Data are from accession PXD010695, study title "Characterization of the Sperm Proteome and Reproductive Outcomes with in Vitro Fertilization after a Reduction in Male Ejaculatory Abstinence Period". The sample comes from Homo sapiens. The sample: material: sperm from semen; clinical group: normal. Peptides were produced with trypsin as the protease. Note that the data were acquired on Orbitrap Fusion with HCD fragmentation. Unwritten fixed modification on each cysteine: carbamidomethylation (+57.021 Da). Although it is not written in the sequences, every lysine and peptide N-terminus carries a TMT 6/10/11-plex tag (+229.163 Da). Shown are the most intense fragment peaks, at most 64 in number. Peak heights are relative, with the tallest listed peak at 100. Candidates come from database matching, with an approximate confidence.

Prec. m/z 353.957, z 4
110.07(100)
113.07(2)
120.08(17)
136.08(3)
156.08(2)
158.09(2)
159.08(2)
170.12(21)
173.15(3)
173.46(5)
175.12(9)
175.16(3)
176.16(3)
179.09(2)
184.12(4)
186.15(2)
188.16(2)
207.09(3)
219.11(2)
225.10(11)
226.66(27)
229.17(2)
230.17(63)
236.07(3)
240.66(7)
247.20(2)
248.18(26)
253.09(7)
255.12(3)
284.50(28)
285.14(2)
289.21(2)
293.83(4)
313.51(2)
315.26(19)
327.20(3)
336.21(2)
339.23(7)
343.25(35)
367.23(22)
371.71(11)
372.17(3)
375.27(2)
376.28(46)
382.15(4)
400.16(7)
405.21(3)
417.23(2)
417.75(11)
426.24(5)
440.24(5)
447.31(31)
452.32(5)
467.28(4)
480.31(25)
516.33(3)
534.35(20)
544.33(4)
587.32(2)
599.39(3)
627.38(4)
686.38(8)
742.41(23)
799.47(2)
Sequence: LHFDHSAK
P(correct): 99%
Runners-up: none
Modified residues: only the fixed ones
Calculated monoisotopic mass: 1411.7978 Da
Matched intensity: 65%
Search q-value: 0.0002
Protein: Protein SPMIP3 (SPMIP3, Q5SVJ3)
Location: 40-47
Protein's organism: Homo sapiens
Residues the ladder does not order: none
Identified fragments: {"imm H": 110.07, "imm F": 120.08, "internal-SA": 159.08, "internal-HS-H2O": 207.09, "internal-HS": 225.10, "tag ion": 230.17, "b2^2": 240.66, "internal-DH": 253.09, "internal-HF": 285.14, "b5^3": 293.83, "a1": 315.26, "y4-H2O^2": 327.20, "y4^2": 336.21, "b1": 343.25, "b4^2": 371.71, "y1": 376.28, "internal-HFD": 400.16, "b5^2": 440.24, "y2": 447.31, "a2": 452.32, "b2": 480.31, "y3-H2O": 516.33, "y3": 534.35, "a3": 599.39, "b3": 627.38, "b4": 742.41}